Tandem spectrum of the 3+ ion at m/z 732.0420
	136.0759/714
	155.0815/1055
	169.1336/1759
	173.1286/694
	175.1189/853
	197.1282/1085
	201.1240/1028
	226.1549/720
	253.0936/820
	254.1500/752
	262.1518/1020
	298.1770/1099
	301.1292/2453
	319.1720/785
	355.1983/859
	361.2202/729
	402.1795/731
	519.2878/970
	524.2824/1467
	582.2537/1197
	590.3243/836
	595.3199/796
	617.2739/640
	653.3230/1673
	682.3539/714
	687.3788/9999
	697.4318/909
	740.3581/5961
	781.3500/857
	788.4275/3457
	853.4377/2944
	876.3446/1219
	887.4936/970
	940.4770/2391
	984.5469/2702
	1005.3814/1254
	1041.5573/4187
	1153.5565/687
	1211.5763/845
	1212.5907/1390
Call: LSPGSGGPEAQTAGPVTPASISGR [0.99]
Modified residues: none
Chemical formula: C92H152N28O34
Share of listed intensity explained: 54%
Cleavages seen: 13 of 23
From protein: Pericentrin (PCNT, O95613)
Precursor neutral mass: 2193.104 Da
Order taken from the database: L1-S2, S5-P8, E9-A13, S20-I21, S22-G23
Interpreted peaks: 687.3788 y7 | 1041.5573 y11 | 788.4275 y8 | 984.5469 y10 | 169.1336 PV-28 internal | 653.3230 b8 | 298.1770 b3 | 197.1282 PV internal | 155.0815 PG internal | 201.1240 b2 | 519.2878 y5 | 887.4936 y9 | 355.1983 b4 | 175.1189 y1 | 590.3243 y6 | 319.1720 y3 | 254.1500 GPV internal | 173.1286 a2 | 1153.5565 b13

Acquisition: Sample from Homo sapiens. Recorded for this sample: strain: HEK293T; material: cells; method: Q Exactive, data-dependent MS/MS. Digestion enzyme: trypsin. Fragmented using HCD.